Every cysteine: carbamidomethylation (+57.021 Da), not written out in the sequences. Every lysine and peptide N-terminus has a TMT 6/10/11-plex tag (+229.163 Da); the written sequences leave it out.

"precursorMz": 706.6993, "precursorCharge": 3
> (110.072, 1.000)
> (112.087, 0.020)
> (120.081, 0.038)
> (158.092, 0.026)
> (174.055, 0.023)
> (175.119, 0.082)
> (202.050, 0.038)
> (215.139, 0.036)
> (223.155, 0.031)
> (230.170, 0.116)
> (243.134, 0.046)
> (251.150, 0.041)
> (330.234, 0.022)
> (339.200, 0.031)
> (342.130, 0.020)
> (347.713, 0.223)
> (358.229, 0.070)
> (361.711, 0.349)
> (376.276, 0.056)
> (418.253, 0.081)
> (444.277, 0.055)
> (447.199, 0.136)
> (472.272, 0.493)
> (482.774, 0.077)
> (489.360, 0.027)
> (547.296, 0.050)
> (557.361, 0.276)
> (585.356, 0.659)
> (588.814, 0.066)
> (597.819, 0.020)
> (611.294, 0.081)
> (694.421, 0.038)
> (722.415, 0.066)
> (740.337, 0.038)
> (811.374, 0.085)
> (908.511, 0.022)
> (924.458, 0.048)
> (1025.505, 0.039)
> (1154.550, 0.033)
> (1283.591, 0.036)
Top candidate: GANLHLEETLAEFW[+31.9898]AR
Certainty: 85%
Other contenders: none
Modified residues: dioxidation on W14
Elemental formula: C92[13C]4H145N24[15N]O29
Calculated mass: 2117.0745 Da
Share of listed intensity explained: 91%
Species: Mus musculus
Measured neutral mass: 2117.076 Da
Order taken from the database: G1-A2, F13-A15
Labelled peaks: 110.072 imm. H | 112.087 imm. R-NH3 | 120.081 imm. F | 158.092 y1-NH3 | 175.119 y1 | 215.139 int(TL) | 223.155 int(LH-CO) | 230.170 tag ion | 243.134 int(LE) | 251.150 int(LH) | 330.234 a2 | 358.229 b2 | 361.711 b5^2+ | 418.253 b6^2+ | 444.277 a3 | 447.199 y3-NH3 | 472.272 b3 | 482.774 b7^2+ | 547.296 b8^2+ | 557.361 a4 | 585.356 b4 | 588.814 b9-H2O^2+ | 597.819 b9^2+ | 611.294 y4 | 694.421 a5 | 722.415 b5 | 740.337 y5 | 811.374 y6 | 924.458 y7 | 1025.505 y8 | 1154.550 y9 | 1283.591 y10

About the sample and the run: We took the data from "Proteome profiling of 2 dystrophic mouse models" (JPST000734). The origin of the sample is Mus musculus. Recorded for this sample: strain: C57BL/6 background; material: tibialis anterior muscle; health: mixed: healthy and Duchenne muscular dystrophy models; multiplexed genotypes: wild type, mdx, mdx52 (3 mice each); fraction: IEF fraction 67. Digestion: trypsin. Instrument used: Q Exactive. Fragmentation used: HCD.